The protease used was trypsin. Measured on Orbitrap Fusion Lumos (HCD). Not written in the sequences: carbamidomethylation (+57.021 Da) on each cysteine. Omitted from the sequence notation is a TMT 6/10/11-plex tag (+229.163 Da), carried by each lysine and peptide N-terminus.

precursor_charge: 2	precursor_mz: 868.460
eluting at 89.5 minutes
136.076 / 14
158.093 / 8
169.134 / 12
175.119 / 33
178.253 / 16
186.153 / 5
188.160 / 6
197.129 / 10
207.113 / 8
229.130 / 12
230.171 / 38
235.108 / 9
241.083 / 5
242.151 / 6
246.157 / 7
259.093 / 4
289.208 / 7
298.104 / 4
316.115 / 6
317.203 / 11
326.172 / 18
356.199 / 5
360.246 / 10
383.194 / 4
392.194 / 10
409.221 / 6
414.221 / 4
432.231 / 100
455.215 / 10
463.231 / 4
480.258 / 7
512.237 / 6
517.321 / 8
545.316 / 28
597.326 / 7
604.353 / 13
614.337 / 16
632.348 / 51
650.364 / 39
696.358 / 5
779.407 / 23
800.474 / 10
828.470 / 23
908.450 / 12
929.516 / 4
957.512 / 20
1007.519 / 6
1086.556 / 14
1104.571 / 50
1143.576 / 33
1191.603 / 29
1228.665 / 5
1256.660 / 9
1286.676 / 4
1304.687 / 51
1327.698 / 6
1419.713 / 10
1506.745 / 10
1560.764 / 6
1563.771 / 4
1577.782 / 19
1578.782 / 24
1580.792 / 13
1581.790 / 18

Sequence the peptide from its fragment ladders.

For precursor m/z 868.460 and charge 2+: neutral mass 1734.905 Da.

y series, read from the C-terminus, beginning at water plus a proton (19.018):
y1 175.119: +156.101 = R
y2 246.157: +71.038 = A
y3 409.221: +163.064 = Y
y4 480.258: +71.037 = A
y6 650.364: +170.106 = a mass that would fit A + V, or G + L/I
y7 779.407: +129.043 = E
y8 908.450: +129.043 = E
y9 1007.519: +99.069 = V
y10 1104.571: +97.052 = P
y11 1191.603: +87.032 = S
y12 1304.687: +113.084 = L/I
y13 1419.713: +115.026 = D
From the last y ion up to MH+: 316.20 = S with the terminal +229.16

b ions: N-terminus first, starting mass one proton (1.007):
b1 317.203: +316.196 = S with the terminal +229.16
b2 432.231: +115.028 = D
b3 545.316: +113.085 = L/I
b4 632.348: +87.032 = S
b6 828.470: +196.122 = a mass that would fit P + V
b7 957.512: +129.042 = E
b8 1086.556: +129.044 = E
b9 1143.576: +57.020 = G
b10 1256.660: +113.084 = L/I
b11 1327.698: +71.038 = A
Beyond the last b ion, up to the whole peptide (MH+, less water): 390.20 = an unassigned stretch

For the matched peptide, SDLSPVEEGLAYAR, the calculated mass is 1734.899 Da. Telling L from I takes more than these masses.

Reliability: almost certain, 99%
Interpreted peaks: 136.076 = imm. Y, 158.093 = y1-NH3+, 169.134 = int. PV-CO, 175.119 = y1+, 197.129 = int. PV, 207.113 = int. AY-CO, 229.130 = y2-NH3+, 230.171 = intact tag, 235.108 = int. AY, 241.083 = int. EE-H2O, 242.151 = int. GLA, 246.157 = y2+, 259.093 = int. EE, 289.208 = a1+, 298.104 = int. EEG-H2O, 316.115 = int. EEG, 317.203 = b1+, 326.172 = int. PVE, 392.194 = y3-NH3+, 409.221 = y3+, 414.221 = b2-H2O+, 432.231 = b2+, 455.215 = int. PVEE, 463.231 = y4-NH3+, 480.258 = y4+, 512.237 = int. PVEEG, 517.321 = a3+, 545.316 = b3+, 604.353 = a4+, 614.337 = b4-H2O+, 632.348 = b4+, 650.364 = y6+, 779.407 = y7+, 800.474 = a6+, 828.470 = b6+, 908.450 = y8+, 929.516 = a7+, 957.512 = b7+, 1007.519 = y9+, 1086.556 = b8+, 1104.571 = y10+, 1143.576 = b9+, 1191.603 = y11+, 1228.665 = a10+, 1256.660 = b10+, 1286.676 = y12-H2O+, 1304.687 = y12+, 1327.698 = b11+, 1419.713 = y13+